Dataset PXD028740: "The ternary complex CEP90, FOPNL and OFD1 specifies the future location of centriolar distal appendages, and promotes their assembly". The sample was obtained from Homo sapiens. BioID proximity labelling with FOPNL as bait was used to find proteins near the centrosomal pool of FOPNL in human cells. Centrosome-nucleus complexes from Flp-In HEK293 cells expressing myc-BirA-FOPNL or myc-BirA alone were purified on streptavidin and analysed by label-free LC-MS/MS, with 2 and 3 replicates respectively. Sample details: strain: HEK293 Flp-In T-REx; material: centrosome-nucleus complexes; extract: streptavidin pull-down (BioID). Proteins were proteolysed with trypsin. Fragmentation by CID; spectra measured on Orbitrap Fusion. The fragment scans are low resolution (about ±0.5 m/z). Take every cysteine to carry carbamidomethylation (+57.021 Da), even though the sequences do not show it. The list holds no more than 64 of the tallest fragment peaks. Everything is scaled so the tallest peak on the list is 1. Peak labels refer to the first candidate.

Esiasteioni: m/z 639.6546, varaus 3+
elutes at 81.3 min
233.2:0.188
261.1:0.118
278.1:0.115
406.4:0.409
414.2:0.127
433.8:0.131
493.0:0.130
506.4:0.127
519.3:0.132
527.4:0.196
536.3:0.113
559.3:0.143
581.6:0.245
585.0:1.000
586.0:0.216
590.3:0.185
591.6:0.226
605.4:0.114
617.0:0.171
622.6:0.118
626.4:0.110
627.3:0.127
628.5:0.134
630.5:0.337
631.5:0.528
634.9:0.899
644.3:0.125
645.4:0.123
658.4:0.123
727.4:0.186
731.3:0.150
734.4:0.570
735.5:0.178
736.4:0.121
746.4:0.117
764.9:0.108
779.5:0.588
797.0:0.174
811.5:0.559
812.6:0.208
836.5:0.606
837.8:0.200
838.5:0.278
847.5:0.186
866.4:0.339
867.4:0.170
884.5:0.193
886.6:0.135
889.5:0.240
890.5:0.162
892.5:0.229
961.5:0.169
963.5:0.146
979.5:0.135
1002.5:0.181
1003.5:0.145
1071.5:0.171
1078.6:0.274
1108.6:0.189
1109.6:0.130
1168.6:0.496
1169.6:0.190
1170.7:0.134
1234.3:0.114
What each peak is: 414.2 -> y4 | 527.4 -> y5 +L | 836.5 -> y8 +THA | 644.3 -> y12 2+ | 631.5 -> b6 | 746.4 -> b7 +D | 634.9 -> y12-H2O 2+
Candidate: TWGTQGDFSTTHALPAVK 55%
Neutral mass: 1915.942 Da